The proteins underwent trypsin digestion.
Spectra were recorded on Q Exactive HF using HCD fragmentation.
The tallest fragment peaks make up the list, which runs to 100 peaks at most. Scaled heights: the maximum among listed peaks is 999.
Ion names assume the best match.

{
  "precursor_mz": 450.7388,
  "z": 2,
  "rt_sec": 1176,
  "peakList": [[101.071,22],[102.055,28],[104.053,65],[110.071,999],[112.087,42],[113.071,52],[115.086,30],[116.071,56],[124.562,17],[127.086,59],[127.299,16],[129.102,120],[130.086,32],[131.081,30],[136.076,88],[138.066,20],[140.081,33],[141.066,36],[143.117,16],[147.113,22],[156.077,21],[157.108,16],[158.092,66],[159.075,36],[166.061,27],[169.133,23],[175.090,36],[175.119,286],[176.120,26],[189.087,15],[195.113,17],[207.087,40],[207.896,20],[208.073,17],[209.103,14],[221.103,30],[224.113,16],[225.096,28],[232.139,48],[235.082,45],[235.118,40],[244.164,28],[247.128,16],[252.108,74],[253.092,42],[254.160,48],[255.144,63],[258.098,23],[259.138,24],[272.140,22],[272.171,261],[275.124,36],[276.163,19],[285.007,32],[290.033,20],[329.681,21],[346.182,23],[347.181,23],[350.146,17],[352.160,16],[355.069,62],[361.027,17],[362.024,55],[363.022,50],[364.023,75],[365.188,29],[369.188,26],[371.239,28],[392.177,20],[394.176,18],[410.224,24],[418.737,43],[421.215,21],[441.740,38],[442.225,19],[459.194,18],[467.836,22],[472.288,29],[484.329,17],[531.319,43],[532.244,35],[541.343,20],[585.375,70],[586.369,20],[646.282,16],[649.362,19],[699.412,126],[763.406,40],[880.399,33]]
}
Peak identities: 104.053 is M immonium | 110.071 is H immonium | 112.087 is R-NH3 immonium | 157.108 is y1-H2O | 158.092 is y1-NH3 | 175.119 is y1 | 176.120 is y1 isotope | 224.113 is a2 | 235.082 is b2-NH3 | 252.108 is b2 | 259.138 is y2-NH3 | 276.163 is y2 | 347.181 is b3-H2O | 365.188 is b3 | 418.737 is prec-CH4SO²⁺ | 442.225 is prec-NH3²⁺ | 649.362 is y5 | 699.412 is y6-CH4SO | 763.406 is y6
Assignment: HNLIM[+15.9949]TR
Assignment confidence: 98%
Modifications: oxidation on M5 | Error: -1.9 ppm | Backbone bonds with an ion: 5 of 6 | Precursor neutral mass: 899.463 Da | Order taken from the database: I4-M5